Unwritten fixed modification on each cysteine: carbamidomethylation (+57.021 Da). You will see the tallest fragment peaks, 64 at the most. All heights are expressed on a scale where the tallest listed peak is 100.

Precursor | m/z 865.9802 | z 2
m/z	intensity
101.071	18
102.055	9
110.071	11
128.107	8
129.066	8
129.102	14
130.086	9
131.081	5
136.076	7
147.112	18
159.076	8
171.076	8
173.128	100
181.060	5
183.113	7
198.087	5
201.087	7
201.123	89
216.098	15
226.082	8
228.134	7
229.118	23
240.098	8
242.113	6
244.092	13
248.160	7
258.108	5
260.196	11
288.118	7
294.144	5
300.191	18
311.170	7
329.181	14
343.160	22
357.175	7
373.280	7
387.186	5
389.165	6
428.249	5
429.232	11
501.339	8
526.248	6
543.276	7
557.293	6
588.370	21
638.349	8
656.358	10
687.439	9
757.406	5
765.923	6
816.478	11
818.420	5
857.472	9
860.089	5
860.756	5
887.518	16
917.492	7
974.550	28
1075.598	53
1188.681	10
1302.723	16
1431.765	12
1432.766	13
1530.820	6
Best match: TVVENLTSAEVSQLIK
Probability correct: 99%
PTMs: none
Theoretical neutral mass: 1729.9462 Da
Mass error: -0.2 ppm
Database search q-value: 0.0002
Protein: Proteasome subunit alpha type (bma-pas-3, A0A0K0JRP3)
Residues: 220-235
Peaks accounted for: 173.128: a2+; 201.123: b2+; 1075.598: y10+; 974.550: y9+; 229.118: int(VE); 343.160: int(VEN); 588.370: y5+; 147.112: y1+; 101.071: imm Q; 300.191: b3+; 887.518: y8+; 1302.723: y12+; 216.098: int(SQ); 129.102: y1-H2O+; 329.181: int(NLT); 244.092: int(EN); 1432.766: y13+ 13C; 1431.765: y13+; 816.478: y7+; 260.196: y2+; 429.232: b4+; 656.358: b6+; 1188.681: y11+; 130.086: y1-NH3+; 687.439: y6+; 102.055: imm E; 857.472: parent-NH3++; 159.076: int(SA); 501.339: y4+; 226.082: int(EN-H2O); 638.349: b6-H2O+; 373.280: y3+; 183.113: b2-H2O+; 357.175: int(ENL); 543.276: b5+; 288.118: int(SAE); 201.087: int(AE); 311.170: int(NLT-H2O); 228.134: int(NL); 526.248: b5-NH3+; 765.923: y14++; 389.165: int(TSAE); 757.406: b7+; 387.186: int(SAEV); 131.081: int(SA-CO); 428.249: int(VSQL); 198.087: int(SQ-H2O)

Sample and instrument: Taxon: Brugia malayi. Sample details: material: whole worms; time: adult male; treatment: PNGase F deglycosylation in 18O water; extract: total tryptic peptides (no enrichment). The sample was digested using trypsin. Mass spectrometer used: Q Exactive.